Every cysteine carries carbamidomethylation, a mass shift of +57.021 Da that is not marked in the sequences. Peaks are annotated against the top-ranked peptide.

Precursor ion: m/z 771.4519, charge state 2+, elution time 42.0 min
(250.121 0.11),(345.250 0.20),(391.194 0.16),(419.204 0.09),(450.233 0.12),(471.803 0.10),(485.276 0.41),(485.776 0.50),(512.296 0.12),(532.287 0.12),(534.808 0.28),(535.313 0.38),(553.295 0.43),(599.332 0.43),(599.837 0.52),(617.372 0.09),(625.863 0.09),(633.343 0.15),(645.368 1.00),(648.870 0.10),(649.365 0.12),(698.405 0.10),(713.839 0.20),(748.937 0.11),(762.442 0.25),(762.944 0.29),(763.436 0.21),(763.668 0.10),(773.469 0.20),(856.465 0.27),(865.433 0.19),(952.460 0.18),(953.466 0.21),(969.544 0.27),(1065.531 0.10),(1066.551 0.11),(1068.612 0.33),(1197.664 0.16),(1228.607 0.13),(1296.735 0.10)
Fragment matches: 645.37: b5, 599.84: b10 2+ isotope, 553.30: int PNLVE, 599.33: b10 2+, 485.28: b8 2+, 1068.61: b9, 762.94: precursor-NH3 2+, 534.81: b9 2+, 969.54: b8, 856.47: b7, 762.44: precursor-H2O 2+, 345.25: y3, 1197.66: b10, 532.29: b4, 1296.74: b11, 648.87: b11 2+, 698.41: b12 2+, 419.20: b3, 617.37: a5
Rank 1: RFDLIPNLVEVVK
Confidence in the match: 0.99
Mods: none | Chemical formula: C72H120N18O19 | Calculated mass: 1540.8977 Da | Mass error: -5.5 ppm | Share of listed intensity explained: 60% | Backbone bonds with an ion: 9 of 12 | Measured neutral mass: 1540.889 Da | Order not fixed by the main ion series: R1-D3, P6-N7

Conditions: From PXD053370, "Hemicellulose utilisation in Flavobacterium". This sample is of Flavobacterium sp. F52 origin. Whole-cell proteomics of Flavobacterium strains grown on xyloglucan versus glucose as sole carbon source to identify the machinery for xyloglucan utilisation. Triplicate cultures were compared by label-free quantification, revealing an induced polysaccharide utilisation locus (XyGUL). The sample: strain: DSM2064 (UW101); material: whole cells; medium: minimal A medium with xyloglucan. Proteins were subjected to digestion with trypsin. Run on Orbitrap Fusion.